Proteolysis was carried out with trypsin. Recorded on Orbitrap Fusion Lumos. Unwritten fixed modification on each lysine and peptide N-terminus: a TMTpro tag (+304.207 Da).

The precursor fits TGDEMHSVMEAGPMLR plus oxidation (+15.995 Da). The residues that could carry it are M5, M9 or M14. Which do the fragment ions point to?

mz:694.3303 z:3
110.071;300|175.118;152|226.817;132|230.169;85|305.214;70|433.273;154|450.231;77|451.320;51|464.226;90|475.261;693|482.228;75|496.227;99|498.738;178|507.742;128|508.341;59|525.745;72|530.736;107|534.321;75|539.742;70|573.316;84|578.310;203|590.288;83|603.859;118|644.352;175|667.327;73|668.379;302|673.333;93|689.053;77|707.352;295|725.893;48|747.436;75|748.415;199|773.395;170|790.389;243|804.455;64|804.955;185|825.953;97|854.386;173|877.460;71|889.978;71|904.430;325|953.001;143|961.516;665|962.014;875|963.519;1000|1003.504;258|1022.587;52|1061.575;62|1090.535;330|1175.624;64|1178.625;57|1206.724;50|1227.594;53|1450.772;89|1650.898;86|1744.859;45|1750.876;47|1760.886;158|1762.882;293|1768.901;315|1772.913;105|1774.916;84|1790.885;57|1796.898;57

The ions y8 at 904.430, y9 at 1003.504 and y10 at 1090.535 fit M5 and not M9. Supporting ion data: y8 at 904.430, y9 at 1003.504 and y10 at 1090.535. Fit: M5, not M14. The site turns out to be M5: TGDEM[+15.9949]HSVMEAGPMLR.

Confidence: 0.99
Fragment annotation:
1090.54: y10
904.43: y8
110.07: imm(H)
707.35: b4
1003.50: y9
790.39: b5-CH4SO
578.31: b3
644.35: y6
854.39: b5
773.40: y7
175.12: y1
530.74: b7-H2O++
496.23: b6++
573.32: y5
539.74: b7++
305.21: whole tag
1227.59: y11
Probable co-eluting peptide: QTVDEALKDAQTR [z=3] - y4 475.26, b2 534.32, y5 590.29, b4 748.42, b5 877.46, y6 1022.59, b7 1061.58, y10 1450.77, y12 1650.90